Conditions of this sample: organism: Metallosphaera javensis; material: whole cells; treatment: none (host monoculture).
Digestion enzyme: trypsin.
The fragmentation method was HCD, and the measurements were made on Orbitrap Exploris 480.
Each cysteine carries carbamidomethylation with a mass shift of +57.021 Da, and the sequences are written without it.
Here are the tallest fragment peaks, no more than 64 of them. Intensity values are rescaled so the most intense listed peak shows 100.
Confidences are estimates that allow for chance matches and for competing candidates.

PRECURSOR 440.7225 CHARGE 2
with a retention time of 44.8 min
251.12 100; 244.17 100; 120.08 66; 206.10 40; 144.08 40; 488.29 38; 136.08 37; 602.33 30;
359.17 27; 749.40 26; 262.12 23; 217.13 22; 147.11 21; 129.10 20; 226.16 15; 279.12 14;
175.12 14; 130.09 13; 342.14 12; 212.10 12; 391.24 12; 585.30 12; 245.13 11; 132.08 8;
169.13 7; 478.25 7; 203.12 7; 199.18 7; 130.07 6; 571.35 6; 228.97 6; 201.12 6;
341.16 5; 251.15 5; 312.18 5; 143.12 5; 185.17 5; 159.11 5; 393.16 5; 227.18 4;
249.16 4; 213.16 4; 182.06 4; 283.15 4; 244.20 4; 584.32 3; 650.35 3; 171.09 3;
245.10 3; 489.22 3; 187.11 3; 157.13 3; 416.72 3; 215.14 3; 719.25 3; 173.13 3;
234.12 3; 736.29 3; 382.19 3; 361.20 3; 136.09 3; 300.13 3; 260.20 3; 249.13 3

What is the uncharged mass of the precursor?
879.430 Da. Working: subtract the proton mass 1.00728 from the m/z, then multiply by 2.

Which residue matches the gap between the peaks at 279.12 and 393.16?
Subtraction gives 114.04, which matches the residue mass of asparagine (N) (114.04).

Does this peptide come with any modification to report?
No modification to report.

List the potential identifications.
- MFNPFPK 99%

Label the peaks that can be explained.
147.11 (y1); 244.17 (y2); 391.24 (y3); 488.29 (y4); 602.33 (y5); 749.40 (y6); 279.12 (b2); 393.16 (b3); 129.10 (y1-H2O); 130.09 (y1-NH3); 226.16 (y2-H2O); 585.30 (y5-NH3); 251.12 (a2); 212.10 (int NP); 217.13 (int PF-CO); 234.12 (int FN-CO); 245.13 (int PF); 262.12 (int FN); 359.17 (int FNP); 120.08 (Imm-F)